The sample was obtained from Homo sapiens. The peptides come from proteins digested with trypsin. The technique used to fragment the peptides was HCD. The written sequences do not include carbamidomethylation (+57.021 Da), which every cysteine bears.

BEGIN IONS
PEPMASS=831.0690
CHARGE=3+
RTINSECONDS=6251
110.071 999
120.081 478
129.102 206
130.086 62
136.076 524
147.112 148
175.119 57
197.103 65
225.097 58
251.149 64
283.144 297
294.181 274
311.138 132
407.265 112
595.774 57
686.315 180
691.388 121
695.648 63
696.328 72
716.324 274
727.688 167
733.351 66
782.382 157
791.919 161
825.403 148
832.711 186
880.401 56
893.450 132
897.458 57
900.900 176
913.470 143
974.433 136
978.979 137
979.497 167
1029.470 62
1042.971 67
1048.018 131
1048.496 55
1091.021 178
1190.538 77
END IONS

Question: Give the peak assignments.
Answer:
  110.071 imm(H)
  136.076 imm(Y)
  120.081 imm(F)
  283.144 a2
  294.181 y2
  129.102 y1-H2O
  1091.021 y19(2+)
  900.900 b16(2+)
  727.688 y19(3+)
  147.112 y1
  825.403 p-NH3(3+)
  913.470 y16(2+)
  978.979 y17(2+)
  974.433 b17(2+)
  893.450 y7
  311.138 b2
  691.388 y5
  407.265 y3
  1190.538 b10
  1042.971 b18(2+)
  197.103 internal SH-CO
  251.149 internal HL
  130.086 y1-NH3
  225.097 internal SH
  595.774 b10(2+)

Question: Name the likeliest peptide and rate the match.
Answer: FYSHMVRPGDLTGHSDFHLFK
Estimated confidence: 99%